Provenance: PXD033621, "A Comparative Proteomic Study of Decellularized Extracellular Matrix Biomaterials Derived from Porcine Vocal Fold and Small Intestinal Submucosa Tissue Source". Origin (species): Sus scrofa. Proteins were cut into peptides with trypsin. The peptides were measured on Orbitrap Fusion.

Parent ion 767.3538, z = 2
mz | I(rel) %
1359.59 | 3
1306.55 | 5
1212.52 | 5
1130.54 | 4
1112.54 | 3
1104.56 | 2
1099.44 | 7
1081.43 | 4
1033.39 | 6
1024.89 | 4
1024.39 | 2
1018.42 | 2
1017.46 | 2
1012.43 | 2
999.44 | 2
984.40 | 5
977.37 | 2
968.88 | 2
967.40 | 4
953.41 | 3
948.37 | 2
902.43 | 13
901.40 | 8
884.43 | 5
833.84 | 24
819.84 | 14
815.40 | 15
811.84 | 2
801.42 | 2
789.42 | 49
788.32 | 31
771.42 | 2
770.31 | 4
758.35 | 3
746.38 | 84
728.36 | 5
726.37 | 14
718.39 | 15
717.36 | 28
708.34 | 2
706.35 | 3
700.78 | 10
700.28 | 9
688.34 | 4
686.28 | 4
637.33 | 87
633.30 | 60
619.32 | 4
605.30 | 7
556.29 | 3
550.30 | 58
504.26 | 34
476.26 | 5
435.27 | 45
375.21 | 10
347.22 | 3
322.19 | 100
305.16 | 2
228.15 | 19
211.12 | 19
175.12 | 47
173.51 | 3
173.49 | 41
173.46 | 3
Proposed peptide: ARFEELC[Trioxidation]SDLFR (90%)
Modifications: trioxidation on C7
Molecular formula: C65H100N18O23S
Theoretical neutral mass: 1532.6929 Da
Mass error: +0.1 ppm
Order not fixed by the main ion series: A1-R2
Interpreted peaks:
ion	m/z
y2	322.19
y5	637.33
b6	746.38
b5	633.30
y4	550.30
y1	175.12
y3	435.27
b4	504.26
y6	788.32
b2-NH3	211.12
b2	228.15
a6	718.39
b3	375.21
y7	901.40
b9	1099.44
a5	605.30
b10	1212.52
a4	476.26
y10	1306.55
b8	984.40
y5-H2O	619.32
y6-H2O	770.31
b9-H2O	1081.43
a3	347.22
precursor-H2O²⁺	758.35
b11	1359.59
y2-NH3	305.16
y8-H2O	1012.43